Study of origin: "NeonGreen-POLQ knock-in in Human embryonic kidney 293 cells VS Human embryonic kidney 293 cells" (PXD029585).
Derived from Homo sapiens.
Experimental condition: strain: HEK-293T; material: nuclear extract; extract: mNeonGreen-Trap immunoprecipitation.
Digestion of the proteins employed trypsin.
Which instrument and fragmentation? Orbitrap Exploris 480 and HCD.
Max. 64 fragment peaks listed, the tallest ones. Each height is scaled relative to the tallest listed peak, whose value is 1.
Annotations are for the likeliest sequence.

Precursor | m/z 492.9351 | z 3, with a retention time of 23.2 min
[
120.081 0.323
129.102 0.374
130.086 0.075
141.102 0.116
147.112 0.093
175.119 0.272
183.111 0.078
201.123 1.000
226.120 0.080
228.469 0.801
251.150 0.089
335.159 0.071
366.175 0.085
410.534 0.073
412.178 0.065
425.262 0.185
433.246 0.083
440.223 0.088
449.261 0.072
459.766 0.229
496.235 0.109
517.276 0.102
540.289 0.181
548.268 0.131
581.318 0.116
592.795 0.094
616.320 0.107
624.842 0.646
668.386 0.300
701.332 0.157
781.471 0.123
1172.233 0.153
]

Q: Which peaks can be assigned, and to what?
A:
| m/z | ion |
|---|---|
| 175.12 | y1+ |
| 201.12 | a2+ |
| 251.15 | int HL |
| 366.18 | int DHL |
| 425.26 | y3+ |
| 459.77 | y7++ |
| 517.28 | y8++ |
| 540.29 | y4+ |
| 581.32 | y9++ |
| 624.84 | y10++ |
| 668.39 | y5+ |
| 781.47 | y6+ |

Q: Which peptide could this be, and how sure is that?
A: DISKDHLKDIHR
ID confidence: near certain
Lower-ranked matches: none found